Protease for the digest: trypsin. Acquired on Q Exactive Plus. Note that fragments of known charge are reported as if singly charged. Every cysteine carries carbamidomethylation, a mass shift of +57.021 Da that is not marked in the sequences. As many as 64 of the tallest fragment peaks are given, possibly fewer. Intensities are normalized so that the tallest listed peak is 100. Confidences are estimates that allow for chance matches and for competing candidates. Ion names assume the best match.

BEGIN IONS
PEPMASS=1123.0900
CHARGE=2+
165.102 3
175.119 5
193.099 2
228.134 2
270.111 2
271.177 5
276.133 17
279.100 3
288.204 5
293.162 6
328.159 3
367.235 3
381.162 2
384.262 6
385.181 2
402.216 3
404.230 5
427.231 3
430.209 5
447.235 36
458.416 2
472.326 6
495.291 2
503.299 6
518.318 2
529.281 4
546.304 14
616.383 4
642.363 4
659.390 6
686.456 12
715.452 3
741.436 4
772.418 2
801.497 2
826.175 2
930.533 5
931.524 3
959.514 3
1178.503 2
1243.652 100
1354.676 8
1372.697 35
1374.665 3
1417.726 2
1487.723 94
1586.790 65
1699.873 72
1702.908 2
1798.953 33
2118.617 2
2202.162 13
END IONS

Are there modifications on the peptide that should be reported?
Yes, as follows: carbamylation on K3.

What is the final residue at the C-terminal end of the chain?
R = arginine.

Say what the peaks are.
| m/z | ion |
|---|---|
| 175.119 | y1 +R |
| 288.204 | y2 +L |
| 472.326 | y4 +AI |
| 686.456 | y6 +TI |
| 930.533 | y8 +ED |
| 1243.652 | y11 +PSE |
| 1372.697 | y12 +E |
| 1487.723 | y13 +D |
| 1586.790 | y14 +V |
| 1699.873 | y15 +L |
| 1798.953 | y16 +V |
| 276.133 | b2 +FQ |
| 447.235 | b3 +K(+43.01) |
| 546.304 | b4 +V |
| 659.390 | b5 +L |
| 271.177 | y2-17 |
| 384.262 | y3-17 |
| 1354.676 | y12-18 |
| 430.209 | b3-17 |
| 529.281 | b4-17 |
| 642.363 | b5-17 |
| 741.436 | b6-17 |

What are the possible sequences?
FQK(+43.01)VLVDEPSEEDTIAILR (confidence 90%)

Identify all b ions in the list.
b2, b3, b4 and b5.

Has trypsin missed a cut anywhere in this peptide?
Zero missed sites.